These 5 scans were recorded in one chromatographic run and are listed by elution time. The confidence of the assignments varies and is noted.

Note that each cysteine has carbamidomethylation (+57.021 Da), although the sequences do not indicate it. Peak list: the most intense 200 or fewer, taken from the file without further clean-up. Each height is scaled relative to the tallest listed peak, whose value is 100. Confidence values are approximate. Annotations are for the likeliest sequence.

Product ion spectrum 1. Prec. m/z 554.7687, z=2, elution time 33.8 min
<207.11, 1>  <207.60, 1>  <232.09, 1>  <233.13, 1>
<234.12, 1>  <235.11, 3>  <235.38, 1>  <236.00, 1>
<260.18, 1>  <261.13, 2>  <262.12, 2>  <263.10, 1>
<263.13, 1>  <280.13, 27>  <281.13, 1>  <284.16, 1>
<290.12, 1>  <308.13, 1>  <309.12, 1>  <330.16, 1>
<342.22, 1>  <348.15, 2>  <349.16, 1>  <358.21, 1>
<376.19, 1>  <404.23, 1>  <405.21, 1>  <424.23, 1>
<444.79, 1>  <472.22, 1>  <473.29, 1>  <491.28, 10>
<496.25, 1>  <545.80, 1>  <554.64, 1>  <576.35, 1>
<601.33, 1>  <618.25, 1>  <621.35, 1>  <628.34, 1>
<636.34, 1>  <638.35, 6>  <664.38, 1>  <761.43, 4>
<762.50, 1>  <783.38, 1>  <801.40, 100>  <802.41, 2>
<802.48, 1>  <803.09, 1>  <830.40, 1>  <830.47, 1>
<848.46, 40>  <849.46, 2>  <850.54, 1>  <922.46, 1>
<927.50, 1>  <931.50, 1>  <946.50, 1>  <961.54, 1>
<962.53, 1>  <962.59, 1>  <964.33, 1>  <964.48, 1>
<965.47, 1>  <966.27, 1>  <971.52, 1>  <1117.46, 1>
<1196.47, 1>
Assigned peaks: none
Interpretation: no reliable match

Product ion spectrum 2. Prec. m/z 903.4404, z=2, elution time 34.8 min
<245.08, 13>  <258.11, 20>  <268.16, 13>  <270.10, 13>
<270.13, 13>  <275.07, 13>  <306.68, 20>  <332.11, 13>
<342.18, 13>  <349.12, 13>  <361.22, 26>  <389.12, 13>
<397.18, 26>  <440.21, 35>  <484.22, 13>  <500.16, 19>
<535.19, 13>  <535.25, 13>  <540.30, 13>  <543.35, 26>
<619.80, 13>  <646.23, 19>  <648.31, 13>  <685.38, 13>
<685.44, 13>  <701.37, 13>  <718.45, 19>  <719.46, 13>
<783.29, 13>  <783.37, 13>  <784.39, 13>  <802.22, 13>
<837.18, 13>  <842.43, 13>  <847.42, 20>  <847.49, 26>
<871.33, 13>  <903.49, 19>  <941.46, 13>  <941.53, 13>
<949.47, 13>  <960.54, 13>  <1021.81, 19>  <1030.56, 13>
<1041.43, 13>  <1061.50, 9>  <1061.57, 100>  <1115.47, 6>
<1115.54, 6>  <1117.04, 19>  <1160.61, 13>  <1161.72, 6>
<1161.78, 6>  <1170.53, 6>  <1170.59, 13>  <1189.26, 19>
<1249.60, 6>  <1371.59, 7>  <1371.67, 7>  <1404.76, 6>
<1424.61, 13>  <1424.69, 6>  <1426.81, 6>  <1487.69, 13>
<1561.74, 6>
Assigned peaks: 847.42 y8, 960.54 y9 +I, 1061.57 y10 +T, 646.23 b6, 701.37 y7-NH3, 270.10 b3-H2O, 500.16 b5-H2O, 332.11 internal TDD
Interpretation: DATDDQVTIESAQATLK, probability 90%
Intensity explained: 21%
Cleavages seen: 4 of 16
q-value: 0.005

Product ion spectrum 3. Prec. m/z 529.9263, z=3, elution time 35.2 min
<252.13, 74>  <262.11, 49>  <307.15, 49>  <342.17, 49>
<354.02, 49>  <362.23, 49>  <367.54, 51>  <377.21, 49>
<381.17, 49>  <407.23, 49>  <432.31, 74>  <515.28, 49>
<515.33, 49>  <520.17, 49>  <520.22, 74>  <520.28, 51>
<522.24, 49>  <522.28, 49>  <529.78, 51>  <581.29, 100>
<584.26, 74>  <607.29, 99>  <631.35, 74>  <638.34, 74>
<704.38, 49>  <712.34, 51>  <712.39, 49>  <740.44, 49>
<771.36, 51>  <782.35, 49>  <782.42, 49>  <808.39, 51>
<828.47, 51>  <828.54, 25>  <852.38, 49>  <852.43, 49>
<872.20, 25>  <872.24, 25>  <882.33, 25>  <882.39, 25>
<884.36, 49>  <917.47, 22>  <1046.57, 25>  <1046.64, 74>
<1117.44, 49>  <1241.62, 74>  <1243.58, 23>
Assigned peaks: none
Interpretation: not identified

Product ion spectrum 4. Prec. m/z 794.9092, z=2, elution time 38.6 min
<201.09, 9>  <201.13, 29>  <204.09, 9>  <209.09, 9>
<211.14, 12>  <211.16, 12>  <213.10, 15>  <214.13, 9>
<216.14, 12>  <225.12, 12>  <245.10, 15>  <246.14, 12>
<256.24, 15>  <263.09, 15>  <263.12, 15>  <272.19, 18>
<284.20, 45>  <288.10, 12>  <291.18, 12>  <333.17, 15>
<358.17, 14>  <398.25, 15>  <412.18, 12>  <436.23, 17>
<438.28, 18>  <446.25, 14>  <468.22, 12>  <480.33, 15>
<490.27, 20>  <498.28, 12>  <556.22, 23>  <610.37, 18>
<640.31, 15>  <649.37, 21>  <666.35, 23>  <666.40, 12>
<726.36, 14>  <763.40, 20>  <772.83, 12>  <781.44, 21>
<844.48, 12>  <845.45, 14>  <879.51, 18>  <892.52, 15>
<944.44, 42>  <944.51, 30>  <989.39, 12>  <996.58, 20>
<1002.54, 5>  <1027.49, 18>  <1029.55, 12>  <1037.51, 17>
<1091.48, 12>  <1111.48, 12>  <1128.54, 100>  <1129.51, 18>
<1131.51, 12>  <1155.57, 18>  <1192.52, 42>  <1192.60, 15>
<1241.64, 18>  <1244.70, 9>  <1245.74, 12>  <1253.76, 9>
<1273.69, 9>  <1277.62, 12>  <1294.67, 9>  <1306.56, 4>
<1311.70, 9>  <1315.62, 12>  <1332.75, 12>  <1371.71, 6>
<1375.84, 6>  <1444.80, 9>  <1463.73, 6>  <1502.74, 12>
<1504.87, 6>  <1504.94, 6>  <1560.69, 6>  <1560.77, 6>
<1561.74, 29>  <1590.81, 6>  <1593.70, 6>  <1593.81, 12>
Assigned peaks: 666.35 y5, 944.44 y7 +YD, 1091.48 y8 +M[Oxidation], 1192.52 y9 +T, 284.20 b3 +LGL, 1128.54 y9-CH4SO
Interpretation: LGLLTM[Oxidation]YDQYLSR, probability 90%
Intensity explained: 20%
Cleavages seen: 5 of 12
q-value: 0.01

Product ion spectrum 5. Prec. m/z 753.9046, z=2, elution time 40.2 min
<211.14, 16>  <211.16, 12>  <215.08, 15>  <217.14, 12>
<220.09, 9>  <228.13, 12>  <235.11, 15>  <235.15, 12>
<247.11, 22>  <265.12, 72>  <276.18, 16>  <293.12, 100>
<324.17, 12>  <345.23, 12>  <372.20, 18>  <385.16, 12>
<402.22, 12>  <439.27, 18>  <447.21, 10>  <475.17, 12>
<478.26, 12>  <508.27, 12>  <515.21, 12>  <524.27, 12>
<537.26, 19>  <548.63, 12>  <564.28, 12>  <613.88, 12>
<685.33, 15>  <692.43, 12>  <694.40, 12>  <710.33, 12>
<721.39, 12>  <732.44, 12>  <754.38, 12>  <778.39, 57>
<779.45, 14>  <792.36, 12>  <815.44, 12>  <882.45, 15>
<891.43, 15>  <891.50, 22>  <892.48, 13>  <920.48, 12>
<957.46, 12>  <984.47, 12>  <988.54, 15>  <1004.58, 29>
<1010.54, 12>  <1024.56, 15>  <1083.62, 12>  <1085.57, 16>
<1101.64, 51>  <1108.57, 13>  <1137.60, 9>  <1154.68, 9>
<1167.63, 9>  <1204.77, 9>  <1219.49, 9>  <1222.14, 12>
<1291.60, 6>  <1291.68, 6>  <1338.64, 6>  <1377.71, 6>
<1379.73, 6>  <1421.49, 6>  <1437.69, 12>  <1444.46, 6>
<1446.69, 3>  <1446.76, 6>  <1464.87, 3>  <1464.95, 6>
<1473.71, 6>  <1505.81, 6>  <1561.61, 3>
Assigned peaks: 537.26 y4, 721.39 y6 +LA, 891.50 y8 +LG, 1004.58 y9 +I, 1101.64 y10 +P, 293.12 b2 +EY, 1083.62 y10-H2O, 265.12 a2
Interpretation: EYLPILGLAEFNK, probability 90%
Intensity explained: 28%
Cleavages seen: 6 of 12
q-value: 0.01

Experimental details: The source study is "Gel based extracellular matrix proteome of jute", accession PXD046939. This one is from Corchorus olitorius. The study builds a reference extracellular matrix (cell wall) proteome of jute seedlings, the stem-rot-susceptible cultivar O-4. The ECM fraction was purified by mechanical disruption and CaCl2 extraction, checked for purity against crude extract and supernatants on 1-D gels, and gel bands of the enriched fraction were identified by LC-MS/MS in three biological replicates. Conditions of this sample: strain: O-4; material: seedling. Proteolytic enzyme: trypsin. MS used: TripleTOF 6600.